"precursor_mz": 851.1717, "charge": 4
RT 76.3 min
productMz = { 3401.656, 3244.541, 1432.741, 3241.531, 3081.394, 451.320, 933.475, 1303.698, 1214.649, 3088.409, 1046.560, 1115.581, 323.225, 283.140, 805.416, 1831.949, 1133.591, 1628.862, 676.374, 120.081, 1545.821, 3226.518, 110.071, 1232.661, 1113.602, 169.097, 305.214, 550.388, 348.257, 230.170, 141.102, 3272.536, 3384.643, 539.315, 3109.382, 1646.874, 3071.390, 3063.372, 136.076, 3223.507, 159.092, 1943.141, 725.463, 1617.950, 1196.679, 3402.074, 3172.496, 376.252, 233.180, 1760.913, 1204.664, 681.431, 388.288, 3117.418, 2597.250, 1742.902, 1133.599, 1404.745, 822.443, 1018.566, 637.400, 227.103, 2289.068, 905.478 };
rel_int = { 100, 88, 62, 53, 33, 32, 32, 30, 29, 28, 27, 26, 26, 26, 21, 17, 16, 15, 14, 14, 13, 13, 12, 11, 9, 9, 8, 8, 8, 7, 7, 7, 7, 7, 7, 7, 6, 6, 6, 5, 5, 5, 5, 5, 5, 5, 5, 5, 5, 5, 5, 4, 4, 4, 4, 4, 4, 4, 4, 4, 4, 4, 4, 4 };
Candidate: [TMTpro]-AYHEQLSVAEITSSC[Carbamidomethyl]FEP[Oxidation]NSQMVK[TMTpro] with a sodium ion in place of a proton (+21.982 Da) (unlocalised)
Chance of being right: 65%
Could also be: [TMTpro]-AYHEQLSVAEITSSC[Carbamidomethyl]FEPNSQM[Oxidation]VK[TMTpro] and a sodium ion in place of a proton (+21.982 Da), position not fixed by the fragments (25%)
Neutral mass: 3400.658 Da
Ion assignments (first sequence): y1 = 451.320, y2 = 550.388, y3 = 681.431, y20 = 2597.250, b1 = 376.252, b2 = 539.315, b3 = 676.374, b4 = 805.416, b5 = 933.475, b6 = 1046.560, b7 = 1133.591, b8 = 1232.661, b9 = 1303.698, b10 = 1432.741, b11 = 1545.821, b12 = 1646.874, b7-H2O = 1115.581, b8-H2O = 1214.649, b12-H2O = 1628.862, a1 = 348.257, a5 = 905.478, a6 = 1018.566, a8 = 1204.664, a10 = 1404.745, p = 3401.656, H immonium = 110.071, F immonium = 120.081, Y immonium = 136.076, whole tag = 305.214

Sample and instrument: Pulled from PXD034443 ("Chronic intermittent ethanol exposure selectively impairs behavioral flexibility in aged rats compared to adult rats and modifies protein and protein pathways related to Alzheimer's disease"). Material from Rattus norvegicus was analysed. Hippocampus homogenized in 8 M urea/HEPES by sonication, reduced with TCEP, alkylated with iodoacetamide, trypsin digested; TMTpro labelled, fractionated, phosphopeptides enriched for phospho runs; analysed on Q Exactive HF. Proteolytic enzyme: trypsin. The experiment used Q Exactive HF as its mass spectrometer.